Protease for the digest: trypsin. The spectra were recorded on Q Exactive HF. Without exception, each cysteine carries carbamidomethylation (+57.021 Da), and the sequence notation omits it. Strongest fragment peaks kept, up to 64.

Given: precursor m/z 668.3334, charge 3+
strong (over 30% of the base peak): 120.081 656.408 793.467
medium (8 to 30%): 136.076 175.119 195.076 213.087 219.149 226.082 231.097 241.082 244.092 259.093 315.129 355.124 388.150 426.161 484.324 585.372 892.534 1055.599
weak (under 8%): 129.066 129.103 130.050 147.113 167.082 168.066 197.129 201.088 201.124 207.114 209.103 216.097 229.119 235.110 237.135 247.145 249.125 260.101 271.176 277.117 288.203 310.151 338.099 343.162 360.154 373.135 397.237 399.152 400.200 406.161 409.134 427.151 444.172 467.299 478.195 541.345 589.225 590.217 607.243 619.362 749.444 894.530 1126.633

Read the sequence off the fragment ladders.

The precursor, m/z 668.3334 with charge state 3+, has neutral mass 2001.978 Da.

Reading the y ions from the C-terminus, with water plus a proton (19.018) as the start:
y1 175.119: +156.101 = R
y2 288.203: +113.084 = L/I
y4 484.324: +196.121 = a gap consistent with P + V
y5 585.372: +101.048 = T
y6 656.408: +71.036 = A
y7 793.467: +137.059 = H
y8 892.534: +99.067 = V
y9 1055.599: +163.065 = Y
y10 1126.633: +71.034 = A
Intact peptide (MH+) less the final y ion: 876.35 = unidentified residues

For the b series, read from the N-terminus and start from a proton (1.007):
b2 259.093: +258.086 = a gap consistent with E + E
b3 406.161: +147.068 = F

From b 406.161, y 1126.633 and the neutral mass: 471.20 = unidentified residues

Together the steps give [258.086 Da]F[471.20 Da]AYVHAT[196.121 Da]LR, with each open stretch written as its mass. L = Leu or Ile.

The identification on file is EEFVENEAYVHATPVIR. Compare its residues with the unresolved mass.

258.086 = EE (calculated 258.085)
471.20 = VENE (calculated 471.197)
196.121 = PV (calculated 196.121)
The whole peptide comes to 2001.980 Da, against 2001.978 measured.

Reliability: 99%
Assignments: 120.081 [F immonium] | 136.076 [Y immonium] | 175.119 [y1] | 197.129 [internal PV] | 201.088 [internal EA] | 201.124 [internal VE-CO] | 207.114 [internal AY-CO] | 209.103 [internal HA] | 216.097 [internal EN-CO] | 219.149 [internal FV-CO] | 226.082 [internal EN-H2O] | 229.119 [internal VE] | 231.097 [a2] | 235.110 [internal AY] | 237.135 [internal VH] | 241.082 [b2-H2O] | 244.092 [internal EN] | 247.145 [internal FV] | 249.125 [internal EF-CO] | 259.093 [b2] | 271.176 [y2-NH3] | 277.117 [internal EF] | 288.203 [y2] | 310.151 [internal HAT] | 315.129 [internal NEA] | 343.162 [internal VEN] | 355.124 [internal ENE-H2O] | 373.135 [internal ENE] | 388.150 [b3-H2O] | 397.237 [y7++] | 400.200 [internal YVH] | 406.161 [b3] | 444.172 [internal ENEA] | 467.299 [y4-NH3] | 478.195 [internal NEAY] | 484.324 [y4] | 585.372 [y5] | 656.408 [y6] | 793.467 [y7] | 892.534 [y8] | 1055.599 [y9] | 1126.633 [y10]